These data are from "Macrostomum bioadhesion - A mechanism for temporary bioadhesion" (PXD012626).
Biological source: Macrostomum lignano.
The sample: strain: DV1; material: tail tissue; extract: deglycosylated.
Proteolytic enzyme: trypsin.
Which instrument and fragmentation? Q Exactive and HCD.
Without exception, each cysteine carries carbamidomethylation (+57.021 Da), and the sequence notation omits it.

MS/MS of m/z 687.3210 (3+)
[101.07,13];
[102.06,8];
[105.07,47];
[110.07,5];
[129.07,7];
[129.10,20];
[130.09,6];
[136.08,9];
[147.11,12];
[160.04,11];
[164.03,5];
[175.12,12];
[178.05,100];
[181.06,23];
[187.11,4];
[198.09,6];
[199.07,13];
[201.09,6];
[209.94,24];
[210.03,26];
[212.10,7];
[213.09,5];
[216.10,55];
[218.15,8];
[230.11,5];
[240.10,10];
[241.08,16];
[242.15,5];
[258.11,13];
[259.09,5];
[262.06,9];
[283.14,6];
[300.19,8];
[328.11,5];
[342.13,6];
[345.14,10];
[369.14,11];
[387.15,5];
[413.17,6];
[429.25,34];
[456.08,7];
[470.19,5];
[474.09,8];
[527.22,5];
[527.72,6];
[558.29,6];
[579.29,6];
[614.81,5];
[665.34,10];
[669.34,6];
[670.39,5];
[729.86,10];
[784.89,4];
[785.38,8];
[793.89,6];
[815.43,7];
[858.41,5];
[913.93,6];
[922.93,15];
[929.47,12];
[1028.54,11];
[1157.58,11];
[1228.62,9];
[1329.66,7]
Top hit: SQEEQETAEVNKEEPNAK - secure, 99%
Mods: none
Matched intensity: 46%
Measured neutral mass: 2058.941 Da
Stretches of unproven order: S1-Q2, K12-E13, P15-N16
Peak labels:
[101.07,13] "imm. Q";
[102.06,8] "imm. E";
[105.07,47] "?";
[110.07,5] "?";
[129.07,7] "?";
[129.10,20] "y1-H2O";
[130.09,6] "y1-NH3";
[136.08,9] "?";
[147.11,12] "y1";
[160.04,11] "?";
[164.03,5] "?";
[175.12,12] "?";
[178.05,100] "?";
[181.06,23] "?";
[187.11,4] "?";
[198.09,6] "b2-H2O";
[199.07,13] "b2-NH3";
[201.09,6] "?";
[209.94,24] "?";
[210.03,26] "?";
[212.10,7] "?";
[213.09,5] "?";
[216.10,55] "b2";
[218.15,8] "y2";
[230.11,5] "?";
[240.10,10] "?";
[241.08,16] "?";
[242.15,5] "?";
[258.11,13] "?";
[259.09,5] "?";
[262.06,9] "?";
[283.14,6] "PNA internal";
[300.19,8] "?";
[328.11,5] "b3-NH3";
[342.13,6] "?";
[345.14,10] "b3";
[369.14,11] "QEE-H2O internal";
[387.15,5] "QEE internal";
[413.17,6] "?";
[429.25,34] "y4";
[456.08,7] "?";
[470.19,5] "EEPN internal";
[474.09,8] "?";
[527.22,5] "?";
[527.72,6] "?";
[558.29,6] "y5";
[579.29,6] "y10++";
[614.81,5] "y11++";
[665.34,10] "y12++";
[669.34,6] "?";
[670.39,5] "?";
[729.86,10] "y13++";
[784.89,4] "y14-H2O++";
[785.38,8] "y14-NH3++";
[793.89,6] "y14++";
[815.43,7] "y7";
[858.41,5] "y15++";
[913.93,6] "y16-H2O++";
[922.93,15] "y16++";
[929.47,12] "y8";
[1028.54,11] "y9";
[1157.58,11] "y10";
[1228.62,9] "y11";
[1329.66,7] "y12"